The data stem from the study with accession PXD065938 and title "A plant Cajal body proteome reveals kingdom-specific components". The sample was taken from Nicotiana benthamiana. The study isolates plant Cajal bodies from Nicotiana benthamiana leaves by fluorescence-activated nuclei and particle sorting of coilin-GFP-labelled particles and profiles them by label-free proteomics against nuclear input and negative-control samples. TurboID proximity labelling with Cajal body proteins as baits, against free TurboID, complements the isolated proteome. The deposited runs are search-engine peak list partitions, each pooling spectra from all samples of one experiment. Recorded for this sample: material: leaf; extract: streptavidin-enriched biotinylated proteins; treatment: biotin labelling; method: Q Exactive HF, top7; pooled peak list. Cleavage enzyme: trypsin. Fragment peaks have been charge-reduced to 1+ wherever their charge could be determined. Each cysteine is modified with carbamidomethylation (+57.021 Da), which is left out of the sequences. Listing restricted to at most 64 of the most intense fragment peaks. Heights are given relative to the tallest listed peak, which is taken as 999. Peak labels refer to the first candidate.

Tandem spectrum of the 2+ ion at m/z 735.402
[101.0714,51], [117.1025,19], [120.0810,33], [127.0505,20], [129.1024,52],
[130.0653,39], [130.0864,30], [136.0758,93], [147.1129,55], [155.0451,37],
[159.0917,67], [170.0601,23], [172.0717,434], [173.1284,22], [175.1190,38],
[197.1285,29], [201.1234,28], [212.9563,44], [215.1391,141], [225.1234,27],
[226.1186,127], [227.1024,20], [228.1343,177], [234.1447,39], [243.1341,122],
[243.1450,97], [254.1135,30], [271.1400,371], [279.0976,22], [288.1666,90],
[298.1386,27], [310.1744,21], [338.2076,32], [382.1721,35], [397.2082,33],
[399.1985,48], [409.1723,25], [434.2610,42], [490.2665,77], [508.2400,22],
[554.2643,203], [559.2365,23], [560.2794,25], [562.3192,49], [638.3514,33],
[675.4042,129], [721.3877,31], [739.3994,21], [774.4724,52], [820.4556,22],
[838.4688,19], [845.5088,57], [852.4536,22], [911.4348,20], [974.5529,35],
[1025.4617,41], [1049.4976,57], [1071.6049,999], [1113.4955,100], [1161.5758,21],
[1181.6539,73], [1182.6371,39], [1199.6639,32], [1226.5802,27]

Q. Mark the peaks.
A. 147.1129 y1+, 234.1447 y2+, 434.2610 y4+, 562.3192 y5+, 675.4042 y6+, 774.4724 y7+, 845.5088 y8+, 974.5529 y9+, 1071.6049 y10+, 1199.6639 y11+, 172.0717 b2+, 271.1400 b3+, 399.1985 b4+, 129.1024 y1-H2O+, 130.0864 y1-NH3+, 1181.6539 y11-H2O+, 1182.6371 y11-NH3+, 155.0451 b2-NH3+, 254.1135 b3-NH3+, 382.1721 b4-NH3+, 243.1450 a3+, 173.1284 int. TV-CO, 201.1234 int. TV, 226.1186 int. QP, 227.1024 int. PE, 228.1343 int. VQ, 298.1386 int. PEA, 397.2082 int. PEAV, 638.3514 int. PEAVLQ, 101.0714 immonium Q

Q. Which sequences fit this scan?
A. GNVQPEAVLQTVSK [firm, 99%]

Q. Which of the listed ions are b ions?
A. b2, b3 and b4.

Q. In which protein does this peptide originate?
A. Copper transport protein ATX1 isoform X1 (LOC104230148, A0A1U7WV43, Nicotiana sylvestris), residues 46 to 59 (other genes whose proteins hold it: 1).

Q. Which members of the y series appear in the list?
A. y1, y2, y4, y5, y6, y7, y8, y9, y10 and y11.

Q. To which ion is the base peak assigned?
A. That peak, m/z 1071.6049, is y10+: the last 10 residues (PEAVLQTVSK), charge 1+.